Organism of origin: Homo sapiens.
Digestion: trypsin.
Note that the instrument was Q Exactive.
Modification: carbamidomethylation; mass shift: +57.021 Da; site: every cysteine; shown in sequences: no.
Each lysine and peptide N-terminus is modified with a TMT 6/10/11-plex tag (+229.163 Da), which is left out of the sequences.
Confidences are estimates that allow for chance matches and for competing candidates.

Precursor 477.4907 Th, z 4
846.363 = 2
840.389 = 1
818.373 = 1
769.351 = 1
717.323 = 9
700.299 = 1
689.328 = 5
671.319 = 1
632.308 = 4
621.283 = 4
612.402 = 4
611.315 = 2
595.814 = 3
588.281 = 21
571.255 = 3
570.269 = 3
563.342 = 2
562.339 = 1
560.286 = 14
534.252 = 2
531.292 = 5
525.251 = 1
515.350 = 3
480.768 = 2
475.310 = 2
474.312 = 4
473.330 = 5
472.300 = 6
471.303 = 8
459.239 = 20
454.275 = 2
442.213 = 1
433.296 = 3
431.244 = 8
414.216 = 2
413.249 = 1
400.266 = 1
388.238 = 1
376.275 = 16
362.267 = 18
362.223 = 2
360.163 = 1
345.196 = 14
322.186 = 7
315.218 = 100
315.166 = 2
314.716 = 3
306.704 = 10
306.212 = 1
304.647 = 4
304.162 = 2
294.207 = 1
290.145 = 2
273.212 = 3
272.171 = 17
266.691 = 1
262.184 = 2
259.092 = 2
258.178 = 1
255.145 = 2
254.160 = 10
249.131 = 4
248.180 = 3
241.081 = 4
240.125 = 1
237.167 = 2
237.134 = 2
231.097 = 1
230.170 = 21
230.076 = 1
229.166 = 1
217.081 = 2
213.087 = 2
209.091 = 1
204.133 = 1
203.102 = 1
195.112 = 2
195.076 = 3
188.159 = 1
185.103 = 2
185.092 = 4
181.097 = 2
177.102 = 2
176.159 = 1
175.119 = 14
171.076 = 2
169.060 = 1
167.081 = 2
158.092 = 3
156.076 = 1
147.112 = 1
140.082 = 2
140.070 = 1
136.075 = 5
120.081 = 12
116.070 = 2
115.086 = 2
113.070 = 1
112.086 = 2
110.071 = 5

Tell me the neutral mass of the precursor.
With 1.00728 as the proton mass, (m/z − 1.00728) × 4 = 1905.934 Da.

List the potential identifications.
1) DNEEETTDDPRK (99%)

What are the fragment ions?
immonium R-17 112.086, internal-DP-28 185.092, internal-TT 203.102, internal-DP 213.087, internal-TD 217.081, cleaved tag 230.170, internal-ET 231.097, internal-EE-18 241.081, internal-PR 254.160, y2-17^2 258.178, internal-EE 259.092, y2^2 266.691, y3-17^2 306.704, y3^2 315.218, b1 345.196, y1 376.275, a2 431.244, b2-17 442.213, b2 459.239, y6^2 480.768, y2-17 515.350, y7^2 531.292, a3 560.286, b3-18 570.269, b3-17 571.255, b3 588.281, y8^2 595.814, y3-17 612.402, a4 689.328, b4-17 700.299, b4 717.323, a5 818.373, b5 846.363

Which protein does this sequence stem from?
Cell division cycle 5-like protein (CDC5L, Q99459), residues 111 to 122.

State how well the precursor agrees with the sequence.
We calculate m/z 477.4903, so the error is +0.8 ppm.